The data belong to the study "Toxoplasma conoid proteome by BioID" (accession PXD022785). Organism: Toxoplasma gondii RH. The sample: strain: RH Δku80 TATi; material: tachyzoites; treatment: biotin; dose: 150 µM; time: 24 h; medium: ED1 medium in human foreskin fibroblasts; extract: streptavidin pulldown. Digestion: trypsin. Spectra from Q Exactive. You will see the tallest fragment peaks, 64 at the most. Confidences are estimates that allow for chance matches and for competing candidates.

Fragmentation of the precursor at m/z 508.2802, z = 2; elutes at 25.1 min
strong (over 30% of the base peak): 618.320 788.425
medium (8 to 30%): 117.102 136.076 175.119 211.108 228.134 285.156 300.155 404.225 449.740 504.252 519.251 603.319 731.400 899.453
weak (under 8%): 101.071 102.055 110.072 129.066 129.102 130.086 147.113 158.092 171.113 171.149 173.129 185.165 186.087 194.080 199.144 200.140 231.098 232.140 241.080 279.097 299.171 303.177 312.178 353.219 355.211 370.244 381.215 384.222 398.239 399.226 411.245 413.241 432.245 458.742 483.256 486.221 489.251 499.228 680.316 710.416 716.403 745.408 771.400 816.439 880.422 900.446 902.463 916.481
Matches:
1) VQGLVDTAGR: 99%
Modified residues: none | Formula: C42H74N14O15 | Monoisotopic mass: 1014.5458 Da | Precursor mass error: +0.0 ppm | Matched intensity: 62% | Bonds covered: 9 of 9 | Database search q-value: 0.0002 | Source protein: Eukaryotic porin domain-containing protein (BN1205_071460, B6KRZ3) | Position in protein: 412-421 | Organism: Toxoplasma gondii
Explained peaks: y1 = 175.119 | y2 = 232.140 | y3 = 303.177 | y4 = 404.225 | y5 = 519.251 | y6 = 618.320 | y7 = 731.400 | y8 = 788.425 | y9 = 916.481 | y9^2 = 458.742 | b2 = 228.134 | b3 = 285.156 | b4 = 398.239 | y1-17 = 158.092 | y8-17 = 771.400 | y9-17 = 899.453 | y9-18^2 = 449.740 | b2-17 = 211.108 | b4-17 = 381.215 | a2 = 200.140 | a4 = 370.244 | int. AG = 129.066 | int. GL = 171.113 | int. QG = 186.087 | int. QGL = 299.171 | imm Q = 101.071